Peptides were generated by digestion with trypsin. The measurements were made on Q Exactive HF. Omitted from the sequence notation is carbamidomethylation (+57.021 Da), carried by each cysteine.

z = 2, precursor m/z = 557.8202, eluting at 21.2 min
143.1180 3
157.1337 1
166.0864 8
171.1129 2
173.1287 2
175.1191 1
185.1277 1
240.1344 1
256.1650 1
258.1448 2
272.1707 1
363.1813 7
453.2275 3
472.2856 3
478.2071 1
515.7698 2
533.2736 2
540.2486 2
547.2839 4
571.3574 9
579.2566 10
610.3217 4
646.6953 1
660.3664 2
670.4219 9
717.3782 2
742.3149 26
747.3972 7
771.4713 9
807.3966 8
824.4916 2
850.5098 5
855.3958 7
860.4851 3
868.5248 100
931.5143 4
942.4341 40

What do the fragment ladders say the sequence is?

Precursor m/z 557.8202 at 2+ works out to 1113.626 Da neutral mass.

The y series is read from the C-terminus and starts from water plus a proton (19.018):
y1 175.1191: +156.1013 = R
y2 272.1707: +97.0516 = P
y4 472.2856: +200.1149 = possibly L/I + S, or T + V
y5 571.3574: +99.0718 = V
y6 670.4219: +99.0645 = V
y7 771.4713: +101.0494 = T
y8 868.5248: +97.0535 = P
Step from the final y ion to the whole peptide (MH+): 246.11 = possibly M(+15.99) + V

These singly charged ions give only part of the sequence: [gap 246.11]PTVV[gap 200.1149]PR.

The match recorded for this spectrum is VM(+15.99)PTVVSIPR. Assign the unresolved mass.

Gap 246.11 -> VM(+15.99) (246.104)
Gap 200.1149 -> SI (200.116)
Peptide mass: 1113.622 Da (calculated).

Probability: 99%
Fragment annotation: 175.1191 = y1; 272.1707 = y2; 472.2856 = y4; 571.3574 = y5; 670.4219 = y6; 771.4713 = y7; 850.5098 = y8-H2O; 868.5248 = y8